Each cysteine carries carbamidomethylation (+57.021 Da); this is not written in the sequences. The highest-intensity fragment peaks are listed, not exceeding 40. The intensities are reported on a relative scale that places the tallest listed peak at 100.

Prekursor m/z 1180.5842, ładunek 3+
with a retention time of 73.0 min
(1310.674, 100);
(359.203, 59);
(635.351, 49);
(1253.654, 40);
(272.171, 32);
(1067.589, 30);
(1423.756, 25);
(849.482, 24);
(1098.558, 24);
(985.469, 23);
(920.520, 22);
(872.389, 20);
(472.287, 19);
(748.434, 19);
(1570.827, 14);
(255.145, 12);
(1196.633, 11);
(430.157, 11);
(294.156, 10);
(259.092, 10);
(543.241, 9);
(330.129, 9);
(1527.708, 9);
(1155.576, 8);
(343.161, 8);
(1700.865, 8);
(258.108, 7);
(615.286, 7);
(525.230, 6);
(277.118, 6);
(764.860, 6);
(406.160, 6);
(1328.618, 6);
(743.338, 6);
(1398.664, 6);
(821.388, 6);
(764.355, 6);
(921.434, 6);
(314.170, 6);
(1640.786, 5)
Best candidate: GHVYSAQELLGGDAELAEEFIGGEFATLYLSPR [very strong, 99%]
Modifications: none
Matched intensity: 92%
Cleavages seen: 22 of 32
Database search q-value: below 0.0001
Protein match: Phosphatidylserine decarboxylase proenzyme (psd, B6EMR5)
Location: 109-141
Protein's organism: Aliivibrio salmonicida
Stretches of unproven order: G1-V3, Y4-A6, Q7-E8, G12-A14, A17-E19, P32-R33
Ions assigned: 255.15 -> y_2-NH3 | 258.11 -> internal QE | 259.09 -> internal EE | 272.17 -> y_2 | 277.12 -> internal EF | 294.16 -> b_3 | 314.17 -> internal AEL | 330.13 -> internal AEE | 343.16 -> internal LGGD | 359.20 -> y_3 | 406.16 -> internal EEF | 472.29 -> y_4 | 615.29 -> b_6 | 635.35 -> y_5 | 748.43 -> y_6 | 764.36 -> b_15++ | 764.86 -> b_15++ isotope | 849.48 -> y_7 | 872.39 -> b_8 | 920.52 -> y_8 | 985.47 -> b_9 | 1067.59 -> y_9 | 1098.56 -> b_10 | 1155.58 -> b_11 | 1196.63 -> y_10 | 1253.65 -> y_11 | 1310.67 -> y_12 | 1398.66 -> b_14 | 1423.76 -> y_13 | 1527.71 -> b_15 | 1570.83 -> y_14 | 1640.79 -> b_16

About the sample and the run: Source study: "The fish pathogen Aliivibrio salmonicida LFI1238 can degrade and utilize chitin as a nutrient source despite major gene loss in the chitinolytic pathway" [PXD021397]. Sample species: Aliivibrio salmonicida LFI1238. Sample conditions: strain: LFI1238; medium: minimal medium with 1% beta-chitin as sole carbon source; time: mid-exponential phase. The proteins had been digested by trypsin. MS2 spectra: HCD, acquired on Q Exactive.